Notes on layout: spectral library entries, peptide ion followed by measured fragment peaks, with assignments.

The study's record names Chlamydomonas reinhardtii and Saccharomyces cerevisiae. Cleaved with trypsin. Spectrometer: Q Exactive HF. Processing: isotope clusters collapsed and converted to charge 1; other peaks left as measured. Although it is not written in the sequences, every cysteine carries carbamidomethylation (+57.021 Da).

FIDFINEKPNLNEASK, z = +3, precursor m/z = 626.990
130.0654;74
130.0863;75 <y1-NH3>
134.9935;149
136.0760;74
147.1134;136 <y1>
173.1290;85
175.1193;277
178.0530;349
200.1029;274
201.1246;140
203.0210;74
210.0251;242
228.0989;77
228.1359;67
233.1652;1000 <a2>
234.1454;114 <y2>
235.1076;197
240.1355;60
244.0930;82
261.1593;174 <b2>
263.1028;231
288.2021;69
305.1830;73 <y3>
310.1404;51
313.1146;59
313.1912;182
337.1568;62
339.1667;90
358.1461;64
359.2399;146
376.1864;307 <b3>
384.2259;69
440.7644;67
458.3091;213
468.2568;77
485.2850;415
571.3990;55
582.2101;62
586.3315;209
619.2657;53
622.3124;68 <y11++>
655.3160;61
672.4380;155
678.8610;112 <y12++>
689.3752;186
696.3560;52
697.3690;62
775.3862;53 <y7>
776.4045;361
806.4053;97
813.4583;99
847.4389;165
854.4429;60 <y8-H2O>
870.4088;141
872.4464;965 <y8>
877.4440;56
898.5390;207
918.4802;107
923.4510;51
941.4426;116
1000.5449;121 <y9>
1054.5273;52
1243.6354;87 <y11>
1618.8079;303 <y14>
Match probability: 0.99

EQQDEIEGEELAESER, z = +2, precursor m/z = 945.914
134.9934;59
147.1132;66
175.1191;169 <y1>
178.0534;130
210.0263;114
212.1035;43
216.0983;120 <int QD-CO>
237.1239;147
240.0981;234 <b2-H2O>
243.1089;45
244.0922;117 <int QD>
256.1544;115
257.1253;47 <int QQ>
258.1087;101 <b2>
265.1176;79
274.1653;161
305.1827;51
332.1965;59
336.1560;44
351.1288;54
355.1240;70 <int QDE-H2O>
356.1099;53
358.1605;45 <int DEI>
368.1550;267 <b3-H2O>
372.1528;51 <int QQD>
373.1353;111 <int QDE>
391.1941;174 <y3>
466.1566;82
483.1805;289 <b4-H2O>
485.2838;47
520.2340;135 <y4>
532.3076;55
562.8056;72
587.3235;36
591.2729;211 <y5>
612.2258;193 <b5-H2O>
630.2369;86 <b5>
669.3665;81
678.4129;554
678.8868;118
704.3568;160 <y6>
740.4051;115
833.3989;223 <y7>
849.4246;79
853.4866;45
962.4549;117
982.5369;67
1019.4623;855 <y9>
1026.6379;83
1053.5603;97
1124.6101;88
1130.4943;138 <y10-H2O>
1148.5046;1000 <y10>
1191.5979;39
1261.5892;437 <y11>
1278.6178;45
1333.6490;53
1372.6395;39
1388.7175;320
1390.6320;184 <y12>
1403.6896;39
1505.6576;274 <y13>
1616.6990;45 <y14-NH3>
1633.7283;74 <y14>
Match probability: 0.99

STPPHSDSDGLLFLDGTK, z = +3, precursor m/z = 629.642
130.0863;154 <y1-NH3>
134.9935;200
136.0759;228
143.0815;363
143.1184;119 <int GL-CO>
147.1131;288 <y1>
157.1335;78
161.0920;425 <a2>
169.1340;79
171.1139;74 <int GL>
173.1285;210
175.1194;298
178.0529;271
183.1132;95
185.1284;134
185.1651;123
187.1445;75
189.0871;353 <b2>
197.1292;108
199.1806;127
200.1398;131
201.1238;168
209.0913;88
210.0255;475
215.1395;147
218.1501;171
228.1347;100
233.1655;146 <int LF-CO>
240.1337;99
248.1602;80 <y2>
256.1648;114
261.1602;93 <int LF>
284.1617;93
304.1642;91
305.1814;478 <y3>
320.1227;82
339.1670;82
381.1547;154
420.2094;301 <y4>
485.2770;251
533.2928;425 <y5>
586.3316;600
680.3615;1000 <y6>
705.3481;95
714.3860;119
736.2861;98
776.4041;210
793.2880;155
793.4542;466
851.3704;219
878.4014;99
887.4194;113
888.4263;113
889.4410;170
901.4781;86
906.3862;311
969.5195;120
981.3878;168 <b10>
1019.4694;82
1094.4745;224 <b11>
1126.6477;345
1238.6890;102
1504.7148;234 <y14>
1698.8329;689 <y16>
Match probability: 0.99

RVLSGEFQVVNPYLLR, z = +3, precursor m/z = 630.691
134.9935;99
136.0759;133 <immonium Y>
143.1186;42
147.1131;82
155.1182;47
165.1028;43
171.1140;42
173.1296;57 <int LS-CO>
175.1191;298 <y1>
178.0542;77
183.1133;117 <int LS-H2O>
183.1507;47
185.1288;94
185.1656;56 <int VL-CO>
197.1290;41
199.1809;92 <int LL-CO>
200.1399;222 <int QV-CO>
201.1240;94 <int LS>
210.0252;93
211.1084;47
213.1613;57 <int VL>
214.1196;54 <int VN>
215.1404;65
216.1222;114
227.1764;72 <int LL>
228.1348;93 <int QV>
229.1185;50
240.1351;41
245.1291;59
261.1231;53 <int PY>
276.1330;161 <int FQ>
288.2032;55 <y2>
339.1666;150
395.2147;61 <b7++>
401.2881;40 <y3>
430.2519;85
564.3521;60 <y4>
586.3329;117
612.3624;92
614.3643;90 <a6>
642.3566;1000 <b6>
644.3755;96 <y5-NH3>
661.4036;887 <y5>
736.3884;44 <b13-H2O++>
741.4610;194
758.4282;39
761.4333;44 <a7>
775.4460;728 <y6>
777.4171;55
786.4235;103
789.4244;319 <b7>
805.4504;77
809.4277;71 <y14-NH3++>
823.4171;40
874.5151;662 <y7>
885.4833;58
889.4923;112 <a8>
917.4839;846 <b8>
973.5799;290 <y8>
988.5597;173 <a9>
989.5750;85
991.5574;184
1016.5494;275 <b9>
1104.6379;121
Match probability: 0.99